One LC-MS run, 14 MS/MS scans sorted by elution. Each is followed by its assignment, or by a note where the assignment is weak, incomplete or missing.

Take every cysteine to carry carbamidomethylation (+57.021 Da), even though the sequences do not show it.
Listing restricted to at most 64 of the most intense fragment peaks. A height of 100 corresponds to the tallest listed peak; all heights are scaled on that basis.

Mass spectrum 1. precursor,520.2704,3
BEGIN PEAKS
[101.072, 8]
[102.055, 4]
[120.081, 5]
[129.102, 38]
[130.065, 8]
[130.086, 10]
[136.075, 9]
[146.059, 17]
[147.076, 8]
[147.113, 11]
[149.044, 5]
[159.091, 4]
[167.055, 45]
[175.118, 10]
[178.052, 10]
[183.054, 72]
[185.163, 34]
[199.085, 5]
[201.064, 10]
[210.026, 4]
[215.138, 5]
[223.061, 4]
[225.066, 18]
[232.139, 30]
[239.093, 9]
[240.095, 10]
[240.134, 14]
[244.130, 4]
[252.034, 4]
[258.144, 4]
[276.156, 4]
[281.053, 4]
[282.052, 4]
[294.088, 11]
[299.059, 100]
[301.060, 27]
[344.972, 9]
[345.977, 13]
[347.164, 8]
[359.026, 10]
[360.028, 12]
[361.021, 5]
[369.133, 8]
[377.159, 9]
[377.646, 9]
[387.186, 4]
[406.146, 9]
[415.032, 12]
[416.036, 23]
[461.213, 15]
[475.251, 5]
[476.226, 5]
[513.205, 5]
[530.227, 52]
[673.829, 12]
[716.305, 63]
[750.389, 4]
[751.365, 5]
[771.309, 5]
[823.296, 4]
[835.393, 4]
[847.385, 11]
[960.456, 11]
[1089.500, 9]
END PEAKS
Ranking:
1) VIEKELDEQAQEK, 0.90
Interpreted peaks: y1 (147.113) | y2 (276.156) | y4 (475.251) | y7 (847.385) | y8 (960.456) | y9 (1089.500) | y11 2+ (673.829) | y1-H2O (129.102) | y1-NH3 (130.086) | y2-H2O (258.144) | y3-NH3 (387.186) | a2 (185.163) | immonium Q (101.072) | immonium E (102.055)

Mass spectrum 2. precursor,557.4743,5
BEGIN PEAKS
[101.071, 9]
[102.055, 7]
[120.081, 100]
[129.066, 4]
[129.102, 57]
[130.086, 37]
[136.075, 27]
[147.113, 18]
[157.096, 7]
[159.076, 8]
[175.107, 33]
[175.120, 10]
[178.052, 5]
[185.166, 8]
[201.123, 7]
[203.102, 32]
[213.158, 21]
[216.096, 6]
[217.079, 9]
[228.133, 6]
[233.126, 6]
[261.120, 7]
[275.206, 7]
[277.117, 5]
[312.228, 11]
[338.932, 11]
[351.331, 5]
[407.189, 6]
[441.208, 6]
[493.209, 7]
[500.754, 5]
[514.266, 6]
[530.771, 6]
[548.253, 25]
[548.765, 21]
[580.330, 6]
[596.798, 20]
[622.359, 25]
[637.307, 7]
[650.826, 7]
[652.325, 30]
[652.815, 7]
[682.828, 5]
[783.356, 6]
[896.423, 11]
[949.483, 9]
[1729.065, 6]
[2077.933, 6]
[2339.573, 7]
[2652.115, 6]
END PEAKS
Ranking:
1) TTPYKHEPFTNFQDQNNVEAFKK, 0.60
2) something unlisted, 0.40
Interpreted peaks: y1 (147.113) | y2 (275.206) | y5 (622.359) | y10 2+ (596.798) | b2 (203.102) | y1-H2O (129.102) | y1-NH3 (130.086) | y9-NH3 2+ (530.771) | y11-NH3 2+ (652.325) | a2 (175.107) | int(TN) (216.096) | immonium Q (101.071) | immonium E (102.055) | immonium F (120.081) | immonium Y (136.075)

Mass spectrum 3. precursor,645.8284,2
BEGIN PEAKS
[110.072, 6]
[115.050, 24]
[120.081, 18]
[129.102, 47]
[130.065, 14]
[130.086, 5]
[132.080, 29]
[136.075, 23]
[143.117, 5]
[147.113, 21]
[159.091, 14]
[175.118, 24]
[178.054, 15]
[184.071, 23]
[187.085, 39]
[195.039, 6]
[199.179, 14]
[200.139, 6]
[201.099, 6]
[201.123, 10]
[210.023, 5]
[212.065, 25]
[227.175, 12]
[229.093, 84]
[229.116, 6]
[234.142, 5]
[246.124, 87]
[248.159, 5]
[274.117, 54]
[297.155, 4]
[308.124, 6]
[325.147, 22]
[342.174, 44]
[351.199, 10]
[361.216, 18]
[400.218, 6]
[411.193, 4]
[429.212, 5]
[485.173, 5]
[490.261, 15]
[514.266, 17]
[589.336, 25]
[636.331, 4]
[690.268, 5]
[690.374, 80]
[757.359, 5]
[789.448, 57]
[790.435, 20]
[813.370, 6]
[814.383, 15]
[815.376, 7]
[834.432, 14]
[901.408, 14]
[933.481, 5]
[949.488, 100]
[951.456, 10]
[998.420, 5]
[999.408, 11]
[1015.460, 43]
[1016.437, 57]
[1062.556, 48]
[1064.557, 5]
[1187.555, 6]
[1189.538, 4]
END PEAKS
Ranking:
1) NNLCVTVESVR, 0.99
Interpreted peaks: y1 (175.118) | y3 (361.216) | y4 (490.261) | y5 (589.336) | y6 (690.374) | y7 (789.448) | y8 (949.488) | y9 (1062.556) | b2 (229.093) | b3 (342.174) | b2-NH3 (212.065) | b3-NH3 (325.147) | b4-NH3 (485.173) | a2 (201.099) | int(VT) (201.123) | int(VE) (229.116)

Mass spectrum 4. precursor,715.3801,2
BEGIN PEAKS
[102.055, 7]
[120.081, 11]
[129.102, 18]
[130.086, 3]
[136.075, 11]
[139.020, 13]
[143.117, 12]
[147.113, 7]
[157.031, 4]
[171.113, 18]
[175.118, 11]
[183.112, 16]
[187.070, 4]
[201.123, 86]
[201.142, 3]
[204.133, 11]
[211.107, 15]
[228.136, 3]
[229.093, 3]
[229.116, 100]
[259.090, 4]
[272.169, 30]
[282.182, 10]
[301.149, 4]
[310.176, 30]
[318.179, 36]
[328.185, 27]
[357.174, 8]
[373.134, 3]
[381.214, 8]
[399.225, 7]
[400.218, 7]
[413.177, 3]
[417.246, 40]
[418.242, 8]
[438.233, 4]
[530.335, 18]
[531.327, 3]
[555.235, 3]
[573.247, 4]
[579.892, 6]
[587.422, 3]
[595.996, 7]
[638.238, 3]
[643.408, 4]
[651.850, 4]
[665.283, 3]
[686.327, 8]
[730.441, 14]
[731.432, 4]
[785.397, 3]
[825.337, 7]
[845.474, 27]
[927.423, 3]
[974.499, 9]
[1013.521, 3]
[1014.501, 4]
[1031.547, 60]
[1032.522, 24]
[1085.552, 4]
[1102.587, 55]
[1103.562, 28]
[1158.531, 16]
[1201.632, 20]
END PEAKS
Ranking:
1) EVVAGEDSLIVNGK, 0.99
Interpreted peaks: y1 (147.113) | y2 (204.133) | y3 (318.179) | y4 (417.246) | y5 (530.335) | y6 (643.408) | y7 (730.441) | y8 (845.474) | y9 (974.499) | y10 (1031.547) | y11 (1102.587) | y12 (1201.632) | b2 (229.116) | b3 (328.185) | b4 (399.225) | b10 (1013.521) | y1-H2O (129.102) | y1-NH3 (130.086) | y3-NH3 (301.149) | y4-NH3 (400.218) | y10-NH3 (1014.501) | y11-NH3 (1085.552) | b2-H2O (211.107) | b3-H2O (310.176) | b4-H2O (381.214) | b5-H2O (438.233) | a1 (102.055) | a2 (201.123) | int(VA-CO) (143.117) | int(VA) (171.113) | int(GE) (187.070) | int(VAG) (228.136) | int(VAGE) (357.174) | int(AGED) (373.134)

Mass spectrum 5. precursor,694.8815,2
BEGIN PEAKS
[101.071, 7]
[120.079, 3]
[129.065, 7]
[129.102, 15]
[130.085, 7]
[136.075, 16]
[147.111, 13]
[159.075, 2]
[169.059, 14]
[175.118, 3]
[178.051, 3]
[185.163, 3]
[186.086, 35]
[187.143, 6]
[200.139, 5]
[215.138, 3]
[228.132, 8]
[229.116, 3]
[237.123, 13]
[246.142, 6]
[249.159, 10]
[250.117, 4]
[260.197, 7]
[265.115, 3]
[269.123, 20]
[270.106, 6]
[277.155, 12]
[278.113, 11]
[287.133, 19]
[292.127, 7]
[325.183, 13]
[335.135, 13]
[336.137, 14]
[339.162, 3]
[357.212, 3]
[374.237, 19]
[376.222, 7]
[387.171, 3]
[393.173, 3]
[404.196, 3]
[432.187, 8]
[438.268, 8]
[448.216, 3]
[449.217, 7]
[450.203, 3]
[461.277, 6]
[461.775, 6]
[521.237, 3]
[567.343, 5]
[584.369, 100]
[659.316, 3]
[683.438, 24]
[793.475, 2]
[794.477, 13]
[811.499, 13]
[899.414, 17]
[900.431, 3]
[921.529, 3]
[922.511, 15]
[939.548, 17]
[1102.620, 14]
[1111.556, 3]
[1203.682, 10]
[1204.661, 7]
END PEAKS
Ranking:
1) GQTYQQVPINLK, 0.99
Interpreted peaks: y1 (147.111) | y2 (260.197) | y3 (374.237) | y5 (584.369) | y6 (683.438) | y7 (811.499) | y8 (939.548) | y9 (1102.620) | y10 (1203.682) | b2 (186.086) | b3 (287.133) | b4 (450.203) | y1-H2O (129.102) | y1-NH3 (130.085) | y3-NH3 (357.212) | y5-NH3 (567.343) | y7-NH3 (794.477) | y8-NH3 2+ (461.775) | b2-NH3 (169.059) | b3-H2O (269.123) | b3-NH3 (270.106) | b4-H2O (432.187) | b10-H2O (1111.556) | int(QV-CO) (200.139) | int(QV) (228.132) | int(TY-CO) (237.123) | int(TY) (265.115) | int(YQ) (292.127) | int(QVP) (325.183) | int(QTY) (393.173) | int(QVPI) (438.268) | immonium Q (101.071) | immonium Y (136.075)

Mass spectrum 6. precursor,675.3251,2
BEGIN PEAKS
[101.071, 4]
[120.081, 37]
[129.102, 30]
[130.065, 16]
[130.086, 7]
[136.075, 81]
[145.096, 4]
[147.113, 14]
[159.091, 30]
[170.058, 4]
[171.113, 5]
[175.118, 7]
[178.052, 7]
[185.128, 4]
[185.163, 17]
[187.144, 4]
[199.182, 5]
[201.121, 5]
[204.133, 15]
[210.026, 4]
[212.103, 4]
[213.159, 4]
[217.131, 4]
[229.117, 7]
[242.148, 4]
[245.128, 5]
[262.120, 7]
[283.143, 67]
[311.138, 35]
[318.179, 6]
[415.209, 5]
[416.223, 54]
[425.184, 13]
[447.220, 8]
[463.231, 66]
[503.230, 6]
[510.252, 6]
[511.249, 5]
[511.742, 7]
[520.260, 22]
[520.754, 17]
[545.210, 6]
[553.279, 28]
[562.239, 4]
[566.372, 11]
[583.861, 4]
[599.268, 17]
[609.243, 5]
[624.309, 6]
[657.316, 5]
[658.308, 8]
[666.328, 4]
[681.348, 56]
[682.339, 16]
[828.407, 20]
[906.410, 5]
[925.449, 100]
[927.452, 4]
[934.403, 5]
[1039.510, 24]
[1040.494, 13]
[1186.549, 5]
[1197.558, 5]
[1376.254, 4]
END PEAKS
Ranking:
1) YFNPFGAHPSGR, 0.99
Interpreted peaks: y1 (175.118) | y4 (416.223) | y5 (553.279) | y7 (681.348) | y8 (828.407) | y9 (925.449) | y9 2+ (463.231) | y10 (1039.510) | y10 2+ (520.260) | b2 (311.138) | b3 (425.184) | b8 (934.403) | y10-H2O 2+ (511.249) | y10-NH3 2+ (511.742) | a2 (283.143) | prec-H2O 2+ (666.328) | int(NP) (212.103) | int(PF-CO) (217.131) | int(PF) (245.128) | int(FN) (262.120) | immonium F (120.081) | immonium Y (136.075)

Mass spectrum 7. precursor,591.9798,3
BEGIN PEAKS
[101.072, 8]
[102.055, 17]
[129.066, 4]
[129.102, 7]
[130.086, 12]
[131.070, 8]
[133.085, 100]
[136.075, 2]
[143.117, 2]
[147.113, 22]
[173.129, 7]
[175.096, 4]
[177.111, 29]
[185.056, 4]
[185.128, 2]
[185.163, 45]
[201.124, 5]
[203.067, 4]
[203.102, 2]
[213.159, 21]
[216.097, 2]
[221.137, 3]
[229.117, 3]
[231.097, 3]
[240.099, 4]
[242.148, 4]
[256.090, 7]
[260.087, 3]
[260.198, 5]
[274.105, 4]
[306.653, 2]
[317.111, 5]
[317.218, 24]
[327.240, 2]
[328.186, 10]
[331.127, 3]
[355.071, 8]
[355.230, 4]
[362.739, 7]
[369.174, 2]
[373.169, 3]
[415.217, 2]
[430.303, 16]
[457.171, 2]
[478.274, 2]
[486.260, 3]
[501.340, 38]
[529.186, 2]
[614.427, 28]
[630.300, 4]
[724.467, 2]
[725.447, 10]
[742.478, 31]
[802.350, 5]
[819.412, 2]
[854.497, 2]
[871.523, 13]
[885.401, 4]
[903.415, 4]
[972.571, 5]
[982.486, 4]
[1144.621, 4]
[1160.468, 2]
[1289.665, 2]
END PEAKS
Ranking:
1) VLDSAGSGDTEQIALGIK, 0.99
Interpreted peaks: y1 (147.113) | y2 (260.198) | y3 (317.218) | y4 (430.303) | y5 (501.340) | y6 (614.427) | y7 (742.478) | y8 (871.523) | y9 (972.571) | y11 (1144.621) | b2 (213.159) | b3 (328.186) | b4 (415.217) | b5 (486.260) | b7 (630.300) | b9 (802.350) | b10 (903.415) | y1-H2O (129.102) | y1-NH3 (130.086) | y7-NH3 (725.447) | y8-NH3 (854.497) | y9-NH3 2+ (478.274) | b10-H2O (885.401) | a2 (185.163) | int(AG) (129.066) | int(DS-H2O) (185.056) | int(IA) (185.128) | int(LD-CO) (201.124) | int(DS) (203.067) | int(TE-CO) (203.102) | int(SAG) (216.097) | int(LD) (229.117) | int(TE) (231.097) | int(QI) (242.148) | int(SGD) (260.087) | int(DSA) (274.105) | int(GSGD) (317.111) | int(DSAG) (331.127) | immonium Q (101.072) | immonium E (102.055)

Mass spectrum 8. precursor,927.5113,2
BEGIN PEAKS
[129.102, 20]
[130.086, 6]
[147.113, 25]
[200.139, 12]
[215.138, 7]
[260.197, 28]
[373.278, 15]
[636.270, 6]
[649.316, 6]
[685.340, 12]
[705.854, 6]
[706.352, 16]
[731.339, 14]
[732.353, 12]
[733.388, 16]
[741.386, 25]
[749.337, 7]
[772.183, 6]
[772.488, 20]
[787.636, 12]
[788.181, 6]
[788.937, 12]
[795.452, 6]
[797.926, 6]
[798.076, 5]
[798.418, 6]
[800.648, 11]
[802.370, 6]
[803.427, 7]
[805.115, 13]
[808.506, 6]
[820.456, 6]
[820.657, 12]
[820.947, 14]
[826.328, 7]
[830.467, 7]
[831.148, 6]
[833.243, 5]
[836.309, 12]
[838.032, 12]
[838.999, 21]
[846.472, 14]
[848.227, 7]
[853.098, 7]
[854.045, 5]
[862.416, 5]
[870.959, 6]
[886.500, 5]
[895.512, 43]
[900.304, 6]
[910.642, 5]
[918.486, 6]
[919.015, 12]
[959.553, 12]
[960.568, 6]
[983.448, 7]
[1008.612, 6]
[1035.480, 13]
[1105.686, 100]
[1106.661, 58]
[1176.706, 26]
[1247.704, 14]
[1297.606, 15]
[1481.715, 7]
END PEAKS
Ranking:
1) LTGTSM(ox)AAPHVSGALALIK, 0.99
Interpreted peaks: y1 (147.113) | y2 (260.197) | y3 (373.278) | y8 (772.488) | y10 (1008.612) | y11 (1105.686) | y12 (1176.706) | y17 2+ (820.456) | y18 2+ (870.959) | b2 (215.138) | b8 (749.337) | b10 (983.448) | b14 (1297.606) | b14 2+ (649.316) | b15 2+ (705.854) | b16 (1481.715) | b16 2+ (741.386) | b17 2+ (797.926) | y1-H2O (129.102) | y1-NH3 (130.086) | b8-H2O (731.339) | prec-CH4SO 2+ (895.512) | prec-NH3 2+ (919.015)

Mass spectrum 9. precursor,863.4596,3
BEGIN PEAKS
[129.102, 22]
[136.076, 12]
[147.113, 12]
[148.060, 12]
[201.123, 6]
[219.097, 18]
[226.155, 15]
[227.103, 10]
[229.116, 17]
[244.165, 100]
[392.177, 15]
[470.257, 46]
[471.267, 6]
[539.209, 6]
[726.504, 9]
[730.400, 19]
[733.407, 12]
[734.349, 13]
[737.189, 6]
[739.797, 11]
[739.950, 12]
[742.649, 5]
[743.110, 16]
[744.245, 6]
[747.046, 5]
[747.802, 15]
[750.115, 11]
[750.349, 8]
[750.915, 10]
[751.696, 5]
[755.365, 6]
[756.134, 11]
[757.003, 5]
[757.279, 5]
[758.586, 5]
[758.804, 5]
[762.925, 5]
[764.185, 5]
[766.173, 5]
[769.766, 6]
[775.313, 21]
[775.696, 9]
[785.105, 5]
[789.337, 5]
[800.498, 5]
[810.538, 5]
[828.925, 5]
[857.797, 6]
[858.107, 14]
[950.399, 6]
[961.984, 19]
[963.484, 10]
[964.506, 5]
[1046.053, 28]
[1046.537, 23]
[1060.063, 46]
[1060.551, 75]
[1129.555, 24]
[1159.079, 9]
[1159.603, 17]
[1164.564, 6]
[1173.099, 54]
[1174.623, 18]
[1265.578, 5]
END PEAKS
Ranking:
1) RPQGIPVHEDFRFETIPVPEPK, 0.60
2) something unlisted, 0.40
Interpreted peaks: y1 (147.113) | y2 (244.165) | y4 (470.257) | y12 2+ (730.400) | b10 (1129.555) | b16 2+ (961.984) | b18 2+ (1060.063) | b20 2+ (1173.099) | y1-H2O (129.102) | y2-H2O (226.155) | y20-NH3 2+ (1159.603) | prec-NH3 3+ (857.797)

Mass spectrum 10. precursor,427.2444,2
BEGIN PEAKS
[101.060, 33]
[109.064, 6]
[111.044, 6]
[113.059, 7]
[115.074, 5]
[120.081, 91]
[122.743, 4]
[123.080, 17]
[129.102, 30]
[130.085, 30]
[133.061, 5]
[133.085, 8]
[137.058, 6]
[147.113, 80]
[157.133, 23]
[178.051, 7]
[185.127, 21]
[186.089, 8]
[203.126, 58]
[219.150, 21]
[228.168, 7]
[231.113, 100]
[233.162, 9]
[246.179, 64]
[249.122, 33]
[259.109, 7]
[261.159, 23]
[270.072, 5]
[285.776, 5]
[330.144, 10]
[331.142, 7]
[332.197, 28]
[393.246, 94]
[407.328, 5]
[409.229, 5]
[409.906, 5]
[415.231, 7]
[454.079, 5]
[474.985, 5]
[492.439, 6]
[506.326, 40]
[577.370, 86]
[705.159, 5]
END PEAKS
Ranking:
1) EFALFVK, 0.99
Interpreted peaks: y1 (147.113) | y2 (246.179) | y3 (393.246) | y4 (506.326) | y5 (577.370) | y1-H2O (129.102) | y1-NH3 (130.085) | y2-H2O (228.168) | b2-H2O (259.109) | b3-H2O (330.144) | a2 (249.122) | int(AL-CO) (157.133) | int(AL) (185.127) | int(LF-CO) (233.162) | int(LF) (261.159) | int(FAL) (332.197) | immonium F (120.081)

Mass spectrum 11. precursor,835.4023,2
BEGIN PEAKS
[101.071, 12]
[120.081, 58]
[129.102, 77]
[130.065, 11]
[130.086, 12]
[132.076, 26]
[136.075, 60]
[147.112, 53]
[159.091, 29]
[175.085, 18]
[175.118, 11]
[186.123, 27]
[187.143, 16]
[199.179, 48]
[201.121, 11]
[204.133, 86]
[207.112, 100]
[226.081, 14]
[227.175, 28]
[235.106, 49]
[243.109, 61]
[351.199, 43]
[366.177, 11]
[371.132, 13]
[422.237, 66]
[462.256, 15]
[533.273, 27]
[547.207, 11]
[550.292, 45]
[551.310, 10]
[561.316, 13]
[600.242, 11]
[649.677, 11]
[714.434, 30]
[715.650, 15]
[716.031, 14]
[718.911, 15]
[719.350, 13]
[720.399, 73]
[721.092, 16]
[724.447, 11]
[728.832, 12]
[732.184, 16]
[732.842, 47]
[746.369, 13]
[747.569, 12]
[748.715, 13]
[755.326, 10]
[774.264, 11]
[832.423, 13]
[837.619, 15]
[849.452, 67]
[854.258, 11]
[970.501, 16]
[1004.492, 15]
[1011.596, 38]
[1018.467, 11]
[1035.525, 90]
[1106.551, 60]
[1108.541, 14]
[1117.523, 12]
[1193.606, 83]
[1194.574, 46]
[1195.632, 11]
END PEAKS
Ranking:
1) SFNQSAWEGIQAFGK, 0.99
Interpreted peaks: y1 (147.112) | y2 (204.133) | y3 (351.199) | y4 (422.237) | y5 (550.292) | y7 (720.399) | y8 (849.452) | y9 (1035.525) | y10 (1106.551) | b2 (235.106) | y1-H2O (129.102) | y1-NH3 (130.086) | y2-H2O (186.123) | y5-NH3 (533.273) | y8-NH3 (832.423) | b5-NH3 (547.207) | a2 (207.112) | int(NQ) (243.109) | immonium Q (101.071) | immonium F (120.081) | immonium W (159.091)

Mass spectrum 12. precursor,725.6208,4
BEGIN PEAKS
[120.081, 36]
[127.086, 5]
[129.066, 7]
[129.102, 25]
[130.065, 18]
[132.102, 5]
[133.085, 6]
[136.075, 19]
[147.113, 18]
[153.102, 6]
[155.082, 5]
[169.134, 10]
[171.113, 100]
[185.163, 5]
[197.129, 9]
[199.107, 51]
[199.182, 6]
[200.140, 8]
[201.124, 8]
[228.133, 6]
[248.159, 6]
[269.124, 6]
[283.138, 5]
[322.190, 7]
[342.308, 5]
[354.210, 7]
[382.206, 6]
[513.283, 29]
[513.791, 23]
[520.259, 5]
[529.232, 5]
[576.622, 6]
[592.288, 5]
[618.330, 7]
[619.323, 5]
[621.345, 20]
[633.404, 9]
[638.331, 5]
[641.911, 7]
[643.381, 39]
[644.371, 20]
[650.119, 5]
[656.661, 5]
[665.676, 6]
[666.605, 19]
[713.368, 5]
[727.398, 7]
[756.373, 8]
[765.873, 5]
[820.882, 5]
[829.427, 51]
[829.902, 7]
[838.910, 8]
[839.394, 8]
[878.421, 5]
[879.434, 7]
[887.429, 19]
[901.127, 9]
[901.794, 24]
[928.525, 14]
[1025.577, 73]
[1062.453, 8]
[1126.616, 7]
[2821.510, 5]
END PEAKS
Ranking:
1) TPPGNIVHTGDFKFDFTPVGEPANLTK, 0.90
Interpreted peaks: y1 (147.113) | y2 (248.159) | y6 (643.381) | y6 2+ (322.190) | y8 (829.427) | y9 (928.525) | y10 (1025.577) | y10 2+ (513.283) | y11 (1126.616) | y25 3+ (901.127) | b2 (199.107) | b14 2+ (756.373) | b16 2+ (887.429) | y1-H2O (129.102) | b16-H2O 2+ (878.421) | a2 (171.113) | int(PG-CO) (127.086) | int(PG) (155.082) | int(PV-CO) (169.134) | int(PV) (197.129) | int(NI-CO) (200.140) | int(NI) (228.133) | int(PGN) (269.124) | int(PAN) (283.138) | int(PGNI) (382.206) | int(PGNIVH) (618.330) | immonium F (120.081)

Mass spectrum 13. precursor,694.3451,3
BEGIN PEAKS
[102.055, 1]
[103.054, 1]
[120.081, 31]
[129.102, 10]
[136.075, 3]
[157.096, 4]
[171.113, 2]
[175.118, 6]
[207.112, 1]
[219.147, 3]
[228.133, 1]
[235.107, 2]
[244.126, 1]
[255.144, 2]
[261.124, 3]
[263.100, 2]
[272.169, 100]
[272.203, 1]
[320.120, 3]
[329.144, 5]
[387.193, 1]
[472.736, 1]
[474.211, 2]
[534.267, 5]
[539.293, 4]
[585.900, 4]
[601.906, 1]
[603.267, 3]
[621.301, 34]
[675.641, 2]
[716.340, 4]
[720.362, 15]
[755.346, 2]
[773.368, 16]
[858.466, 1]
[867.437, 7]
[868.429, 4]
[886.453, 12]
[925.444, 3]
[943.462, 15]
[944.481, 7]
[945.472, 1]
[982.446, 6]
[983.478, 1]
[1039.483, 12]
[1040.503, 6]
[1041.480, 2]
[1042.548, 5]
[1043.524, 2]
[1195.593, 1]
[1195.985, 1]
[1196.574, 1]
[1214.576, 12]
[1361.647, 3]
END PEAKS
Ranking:
1) KDTEELGIGVGDFVSFDPR, 0.99
Interpreted peaks: y1 (175.118) | y2 (272.169) | y3 (387.193) | y4 (534.267) | y5 (621.301) | y6 (720.362) | y7 (867.437) | y8 (982.446) | y9 (1039.483) | y11 (1195.593) | b2 (244.126) | b4 (474.211) | b5 (603.267) | b6 (716.340) | b7 (773.368) | b8 (886.453) | b9 (943.462) | b10 (1042.548) | b12 (1214.576) | b13 (1361.647) | y2-NH3 (255.144) | b7-H2O (755.346) | b8-H2O (868.429) | b9-H2O (925.444) | b12-H2O (1196.574) | int(GV-CO) (129.102) | int(GV) (157.096) | int(LG) (171.113) | int(SF-CO) (207.112) | int(GIG) (228.133) | int(SF) (235.107) | int(DF) (263.100) | int(GDF) (320.120) | int(GVGD) (329.144) | immonium E (102.055) | immonium F (120.081)

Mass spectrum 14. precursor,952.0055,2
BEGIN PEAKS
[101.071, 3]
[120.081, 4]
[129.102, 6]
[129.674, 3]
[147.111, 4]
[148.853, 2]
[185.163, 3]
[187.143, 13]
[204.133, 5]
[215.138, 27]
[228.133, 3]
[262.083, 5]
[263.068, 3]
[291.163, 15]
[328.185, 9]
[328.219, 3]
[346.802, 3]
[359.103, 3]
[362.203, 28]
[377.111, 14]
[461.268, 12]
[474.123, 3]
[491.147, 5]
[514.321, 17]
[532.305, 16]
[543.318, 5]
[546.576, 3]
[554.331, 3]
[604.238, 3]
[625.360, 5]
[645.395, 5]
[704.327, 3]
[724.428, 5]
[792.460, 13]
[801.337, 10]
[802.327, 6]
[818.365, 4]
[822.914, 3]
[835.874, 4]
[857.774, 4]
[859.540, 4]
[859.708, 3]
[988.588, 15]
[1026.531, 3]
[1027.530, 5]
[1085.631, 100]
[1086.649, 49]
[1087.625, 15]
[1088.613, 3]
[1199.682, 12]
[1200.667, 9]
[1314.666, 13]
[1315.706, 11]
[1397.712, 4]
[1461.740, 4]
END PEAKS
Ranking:
1) TLLNM(ox)DNPPVFLAVASGK, 0.99
Interpreted peaks: y1 (147.111) | y2 (204.133) | y3 (291.163) | y4 (362.203) | y5 (461.268) | y6 (532.305) | y7 (645.395) | y8 (792.460) | y10 (988.588) | y11 (1085.631) | y11 2+ (543.318) | y12 (1199.682) | y14 (1461.740) | b2 (215.138) | b3 (328.219) | b6 (704.327) | b7 (818.365) | y1-H2O (129.102) | b7-NH3 (801.337) | a2 (187.143) | int(LN) (228.133) | int(NM(ox)) (262.083) | int(M(ox)D) (263.068) | int(NM(ox)D) (377.111) | int(PPVFL) (554.331) | immonium F (120.081)

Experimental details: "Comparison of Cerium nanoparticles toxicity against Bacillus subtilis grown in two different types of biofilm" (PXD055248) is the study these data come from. The sample analysed here came from Bacillus subtilis. Sample details: strain: NCIB3610. Proteins were proteolysed with trypsin. Mass spectrometer: Q Exactive.